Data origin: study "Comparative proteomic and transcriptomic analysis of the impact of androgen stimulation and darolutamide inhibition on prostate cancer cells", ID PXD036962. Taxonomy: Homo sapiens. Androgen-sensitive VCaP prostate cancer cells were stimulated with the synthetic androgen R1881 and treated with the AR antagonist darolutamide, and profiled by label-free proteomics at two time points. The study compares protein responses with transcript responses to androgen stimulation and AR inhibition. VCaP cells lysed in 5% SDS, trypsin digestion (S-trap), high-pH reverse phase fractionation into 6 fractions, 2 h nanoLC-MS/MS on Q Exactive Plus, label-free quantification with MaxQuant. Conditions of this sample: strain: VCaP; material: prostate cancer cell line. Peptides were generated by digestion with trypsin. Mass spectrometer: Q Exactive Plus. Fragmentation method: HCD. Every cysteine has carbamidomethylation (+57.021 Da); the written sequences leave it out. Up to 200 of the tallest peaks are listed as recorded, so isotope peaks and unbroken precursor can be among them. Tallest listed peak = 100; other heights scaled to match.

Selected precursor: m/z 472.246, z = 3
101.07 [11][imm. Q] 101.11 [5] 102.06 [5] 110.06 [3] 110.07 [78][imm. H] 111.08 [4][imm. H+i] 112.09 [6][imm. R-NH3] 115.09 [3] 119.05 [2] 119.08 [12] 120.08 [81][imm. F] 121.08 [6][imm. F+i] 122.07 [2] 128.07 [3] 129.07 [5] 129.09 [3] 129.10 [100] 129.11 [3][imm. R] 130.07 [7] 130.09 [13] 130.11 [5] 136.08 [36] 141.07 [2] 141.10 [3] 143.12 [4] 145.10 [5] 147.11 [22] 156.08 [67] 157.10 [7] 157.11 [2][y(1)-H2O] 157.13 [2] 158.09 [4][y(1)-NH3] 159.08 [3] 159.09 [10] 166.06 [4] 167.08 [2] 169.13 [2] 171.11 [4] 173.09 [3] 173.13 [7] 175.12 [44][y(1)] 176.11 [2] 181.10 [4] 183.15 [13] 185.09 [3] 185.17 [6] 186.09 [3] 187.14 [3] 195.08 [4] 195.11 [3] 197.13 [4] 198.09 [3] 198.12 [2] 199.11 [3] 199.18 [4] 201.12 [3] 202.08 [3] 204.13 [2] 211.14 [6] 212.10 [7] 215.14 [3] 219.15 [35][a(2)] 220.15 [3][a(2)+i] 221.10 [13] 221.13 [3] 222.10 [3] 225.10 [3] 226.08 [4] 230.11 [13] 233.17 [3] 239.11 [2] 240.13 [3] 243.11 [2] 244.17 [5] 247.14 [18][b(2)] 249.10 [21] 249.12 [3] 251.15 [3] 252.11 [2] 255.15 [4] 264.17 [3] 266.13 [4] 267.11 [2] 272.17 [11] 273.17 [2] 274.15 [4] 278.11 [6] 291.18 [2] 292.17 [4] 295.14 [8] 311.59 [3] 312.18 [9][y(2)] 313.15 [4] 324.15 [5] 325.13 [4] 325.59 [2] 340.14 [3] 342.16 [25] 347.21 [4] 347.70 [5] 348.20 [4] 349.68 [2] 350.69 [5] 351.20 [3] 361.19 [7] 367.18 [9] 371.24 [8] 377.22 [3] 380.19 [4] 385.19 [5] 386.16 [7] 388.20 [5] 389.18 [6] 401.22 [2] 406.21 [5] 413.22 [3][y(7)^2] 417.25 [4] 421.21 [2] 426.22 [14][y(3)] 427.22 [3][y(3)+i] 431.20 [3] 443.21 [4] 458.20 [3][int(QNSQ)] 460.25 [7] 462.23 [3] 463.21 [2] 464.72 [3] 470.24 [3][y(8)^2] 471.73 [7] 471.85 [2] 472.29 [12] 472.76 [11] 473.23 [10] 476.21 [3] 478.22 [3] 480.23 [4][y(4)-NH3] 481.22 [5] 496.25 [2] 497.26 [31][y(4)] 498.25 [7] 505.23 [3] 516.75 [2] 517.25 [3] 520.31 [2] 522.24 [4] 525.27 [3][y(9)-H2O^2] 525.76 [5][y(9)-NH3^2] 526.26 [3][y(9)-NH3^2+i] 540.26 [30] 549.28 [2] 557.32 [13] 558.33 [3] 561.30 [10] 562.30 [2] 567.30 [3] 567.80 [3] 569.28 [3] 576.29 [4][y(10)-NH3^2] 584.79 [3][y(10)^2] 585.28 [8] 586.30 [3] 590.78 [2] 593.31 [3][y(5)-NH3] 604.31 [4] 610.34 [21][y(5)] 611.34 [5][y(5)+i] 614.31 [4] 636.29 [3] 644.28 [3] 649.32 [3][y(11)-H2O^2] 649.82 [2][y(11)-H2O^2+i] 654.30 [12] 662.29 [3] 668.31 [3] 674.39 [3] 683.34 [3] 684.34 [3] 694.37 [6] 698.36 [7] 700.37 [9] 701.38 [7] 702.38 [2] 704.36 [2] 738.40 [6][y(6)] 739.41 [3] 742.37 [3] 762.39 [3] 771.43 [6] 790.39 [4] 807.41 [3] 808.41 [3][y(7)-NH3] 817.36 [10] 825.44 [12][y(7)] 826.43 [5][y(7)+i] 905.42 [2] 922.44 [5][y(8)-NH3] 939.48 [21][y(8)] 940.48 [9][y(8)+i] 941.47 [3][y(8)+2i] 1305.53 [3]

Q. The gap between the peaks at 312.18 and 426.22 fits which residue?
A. Taking the difference yields 114.04, in agreement with asparagine (N), residue mass 114.04.

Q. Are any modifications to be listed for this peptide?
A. Negative.

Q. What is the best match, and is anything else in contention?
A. VFTQNSQLANHR
How sure: confident

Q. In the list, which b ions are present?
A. b2.